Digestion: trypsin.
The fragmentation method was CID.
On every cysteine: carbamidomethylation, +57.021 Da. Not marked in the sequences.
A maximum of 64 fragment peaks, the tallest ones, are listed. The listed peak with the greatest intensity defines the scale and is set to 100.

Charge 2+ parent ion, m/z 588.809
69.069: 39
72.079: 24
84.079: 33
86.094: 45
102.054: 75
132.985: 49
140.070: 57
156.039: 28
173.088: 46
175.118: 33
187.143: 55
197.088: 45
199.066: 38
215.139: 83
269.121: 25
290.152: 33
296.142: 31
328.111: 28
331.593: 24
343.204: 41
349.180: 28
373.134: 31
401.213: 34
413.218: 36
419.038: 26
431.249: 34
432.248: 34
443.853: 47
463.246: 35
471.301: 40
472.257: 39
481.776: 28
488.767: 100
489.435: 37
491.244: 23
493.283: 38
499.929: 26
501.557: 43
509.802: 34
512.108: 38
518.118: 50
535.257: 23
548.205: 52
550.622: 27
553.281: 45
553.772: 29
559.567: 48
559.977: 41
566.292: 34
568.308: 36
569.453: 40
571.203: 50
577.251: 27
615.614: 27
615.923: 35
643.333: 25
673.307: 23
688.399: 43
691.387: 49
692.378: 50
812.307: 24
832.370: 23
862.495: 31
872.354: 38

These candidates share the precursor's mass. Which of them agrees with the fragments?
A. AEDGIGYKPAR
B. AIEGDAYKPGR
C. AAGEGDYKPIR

Best fit: A
In terms of matched b and y ions, the counts are 8 for A, 3 for B and 2 for C.

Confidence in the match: 99%
Interpreted peaks: Imm-K-NH3 (84.079) | Imm-L/I (86.094) | Imm-E (102.054) | y1 (175.118) | y3 (343.204) | b4 (373.134) | y8^2 (431.249) | y4 (471.301) | y9^2 (488.767) | y10^2 (553.281) | y6 (691.387)